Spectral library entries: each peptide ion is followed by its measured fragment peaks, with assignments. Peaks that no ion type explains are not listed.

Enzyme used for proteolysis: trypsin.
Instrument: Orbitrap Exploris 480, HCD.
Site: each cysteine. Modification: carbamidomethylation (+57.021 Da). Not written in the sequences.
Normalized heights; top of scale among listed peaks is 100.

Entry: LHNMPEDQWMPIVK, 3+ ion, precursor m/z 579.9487
101.071 40 imm. Q
102.055 44 imm. E
104.053 34 imm. M
110.071 36 imm. H
129.102 65 y1-18
130.086 31 y1-17
147.113 70 y1
159.092 100 imm. W
246.180 30 y2
251.151 28 b2
365.188 35 b3
456.318 84 y4
496.232 56 b4
587.366 45 y5
773.438 48 y6
965.416 23 b8
P(correct): 0.90

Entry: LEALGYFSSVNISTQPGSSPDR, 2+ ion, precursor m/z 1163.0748
175.119 8 y1
243.134 16 b2
314.171 29 b3
334.177 4 int. LGY
371.191 5 int. EALG
387.196 12 y3
399.259 3 a4
427.254 4 b4
474.233 9 y4
484.269 4 b5
561.268 4 y5
618.282 5 y6
619.341 8 a6
647.341 12 b6
715.336 100 y7
794.413 7 b7
843.397 16 y8
944.449 12 y9
1031.473 62 y10
1049.519 6 b10-18
1067.541 4 b10
1144.551 13 y11
1181.572 6 b11
1241.567 4 y12-17
1258.604 46 y12
1277.640 5 b12-17
1294.671 9 b12
1357.666 15 y13
1444.708 21 y14
1514.715 5 y15-17
1531.740 39 y15
1593.803 4 b15-17
1678.820 31 y16
1841.876 6 y17
1842.877 8 y17 iso1
1898.872 13 y18
P(correct): 0.99